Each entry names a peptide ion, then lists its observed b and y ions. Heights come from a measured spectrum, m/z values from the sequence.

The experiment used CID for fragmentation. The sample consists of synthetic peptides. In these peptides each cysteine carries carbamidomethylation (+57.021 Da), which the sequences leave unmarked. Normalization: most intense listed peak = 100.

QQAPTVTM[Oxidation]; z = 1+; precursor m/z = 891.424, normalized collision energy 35
BEGIN PEAKS
267.101 (3) (y2)
366.169 (3) (y3)
526.262 (1) (b5)
564.270 (100) (y5)
625.330 (26) (b6)
635.307 (36) (y6)
726.378 (13) (b7)
END PEAKS

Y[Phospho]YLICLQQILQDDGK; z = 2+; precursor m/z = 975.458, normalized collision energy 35
BEGIN PEAKS
319.161 (2) (y3)
407.100 (17) (b2)
434.188 (9) (y4)
458.740 (2) (y8^2+)
520.184 (27) (b3)
522.770 (1) (y9^2+)
562.247 (12) (y5)
633.268 (12) (b4)
659.327 (5) (y11^2+)
675.331 (34) (y6)
715.869 (10) (y12^2+)
772.411 (12) (y13^2+)
788.415 (16) (y7)
793.299 (12) (b5)
853.943 (2) (y14^2+)
906.383 (13) (b6)
916.473 (18) (y8)
1034.442 (13) (b7)
1044.532 (18) (y9)
1157.616 (15) (y10)
1162.500 (10) (b8)
1275.584 (33) (b9)
1317.647 (100) (y11)
1388.668 (16) (b10)
1430.731 (25) (y12)
1516.727 (11) (b11)
1543.815 (3) (y13)
1631.754 (4) (b12)
1746.781 (4) (b13)
END PEAKS

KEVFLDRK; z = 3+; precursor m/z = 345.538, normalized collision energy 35
BEGIN PEAKS
152.111 (14) (y2^2+)
339.700 (100) (y5^2+)
389.235 (2) (y6^2+)
418.241 (5) (y3)
444.751 (3) (b7^2+)
453.756 (9) (y7^2+)
504.282 (2) (b4)
531.325 (2) (y4)
732.393 (2) (b6)
END PEAKS

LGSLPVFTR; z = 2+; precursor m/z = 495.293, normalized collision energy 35
BEGIN PEAKS
171.113 (3) (b2)
258.145 (8) (b3)
276.167 (2) (y2)
310.182 (9) (y5^2+)
366.724 (2) (y6^2+)
371.229 (18) (b4)
410.240 (1) (y7^2+)
423.235 (3) (y3)
522.303 (2) (y4)
567.350 (2) (b6)
619.356 (100) (y5)
732.440 (4) (y6)
819.472 (10) (y7)
876.494 (5) (y8)
END PEAKS

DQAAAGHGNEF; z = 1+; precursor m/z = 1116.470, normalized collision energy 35
BEGIN PEAKS
386.167 (1) (b4)
457.204 (2) (b5)
514.226 (1) (b6)
603.252 (29) (y5)
651.284 (38) (b7)
660.274 (44) (y6)
708.306 (26) (b8)
731.311 (42) (y7)
802.348 (35) (y8)
822.349 (36) (b9)
873.385 (28) (y9)
951.391 (100) (b10)
1001.444 (36) (y10)
END PEAKS